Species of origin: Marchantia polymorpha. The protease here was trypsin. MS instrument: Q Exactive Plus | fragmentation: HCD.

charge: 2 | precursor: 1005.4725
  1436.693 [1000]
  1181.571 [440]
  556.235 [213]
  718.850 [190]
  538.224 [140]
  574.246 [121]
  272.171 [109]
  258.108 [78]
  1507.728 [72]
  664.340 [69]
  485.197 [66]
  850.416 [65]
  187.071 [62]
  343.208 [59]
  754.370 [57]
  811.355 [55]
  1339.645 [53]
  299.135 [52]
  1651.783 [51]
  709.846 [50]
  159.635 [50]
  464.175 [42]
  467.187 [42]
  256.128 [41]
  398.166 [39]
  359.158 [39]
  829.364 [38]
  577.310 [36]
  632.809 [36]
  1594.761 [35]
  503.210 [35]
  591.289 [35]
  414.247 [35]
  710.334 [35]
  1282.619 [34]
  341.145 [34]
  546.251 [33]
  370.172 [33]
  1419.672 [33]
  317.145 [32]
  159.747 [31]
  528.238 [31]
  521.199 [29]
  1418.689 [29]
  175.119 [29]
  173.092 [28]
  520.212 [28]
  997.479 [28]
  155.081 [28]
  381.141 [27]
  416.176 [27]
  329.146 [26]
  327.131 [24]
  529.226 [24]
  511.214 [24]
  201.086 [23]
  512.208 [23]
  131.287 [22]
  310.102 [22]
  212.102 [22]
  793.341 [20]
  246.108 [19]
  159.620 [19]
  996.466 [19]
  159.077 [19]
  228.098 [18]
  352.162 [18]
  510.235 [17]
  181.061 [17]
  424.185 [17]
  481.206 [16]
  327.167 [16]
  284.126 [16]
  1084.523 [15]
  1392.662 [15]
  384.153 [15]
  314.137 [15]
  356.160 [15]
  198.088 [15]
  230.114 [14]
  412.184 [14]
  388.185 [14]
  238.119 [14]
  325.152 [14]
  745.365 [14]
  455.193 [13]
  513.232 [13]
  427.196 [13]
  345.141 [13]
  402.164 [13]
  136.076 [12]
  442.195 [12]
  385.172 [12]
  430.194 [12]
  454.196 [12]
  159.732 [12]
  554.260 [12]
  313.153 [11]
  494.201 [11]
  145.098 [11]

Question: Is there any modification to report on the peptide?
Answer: No, none to report.

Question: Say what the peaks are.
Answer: 175.119 (y1), 272.171 (y2), 343.208 (y3), 414.247 (y4), 577.310 (y5), 664.340 (y6), 850.416 (y7), 997.479 (y8), 1084.523 (y9), 1181.571 (y10), 591.289 (y10^2+), 1282.619 (y11), 1339.645 (y12), 1436.693 (y13), 718.850 (y13^2+), 1507.728 (y14), 754.370 (y14^2+), 1594.761 (y15), 1651.783 (y16), 187.071 (b2), 258.108 (b3), 359.158 (b4), 416.176 (b5), 503.210 (b6), 574.246 (b7), 829.364 (b10), 632.809 (y11-H2O^2+), 1418.689 (y13-H2O), 1419.672 (y13-NH3), 709.846 (y13-H2O^2+), 710.334 (y13-NH3^2+), 745.365 (y14-H2O^2+), 341.145 (b4-H2O), 398.166 (b5-H2O), 485.197 (b6-H2O), 556.235 (b7-H2O), 811.355 (b10-H2O), 159.077 (a2), 230.114 (a3), 388.185 (a5), 546.251 (a7), 996.466 (p-H2O^2+), 145.098 (internal AT-CO), 155.081 (internal PG), 173.092 (internal AT), 201.086 (internal EA), 228.098 (internal TGS-H2O), 238.119 (internal SAP-H2O), 246.108 (internal TGS), 256.128 (internal SAP), 313.153 (internal GSAP), 317.145 (internal ATGS), 327.167 (internal APGT), 136.076 (immonium Y)

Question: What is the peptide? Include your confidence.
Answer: GEATGSAPGTPSFWSYAAPR
Probability: 99%

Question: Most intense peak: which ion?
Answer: m/z 1436.693, ion y13, the last 13 residues (PGTPSFWSYAAPR), charge 1+.

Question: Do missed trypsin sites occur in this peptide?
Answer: Missed cleavages: none.

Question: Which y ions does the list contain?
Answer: y1, y2, y3, y4, y5, y6, y7, y8, y9, y10, y11, y12, y13, y14, y15 and y16.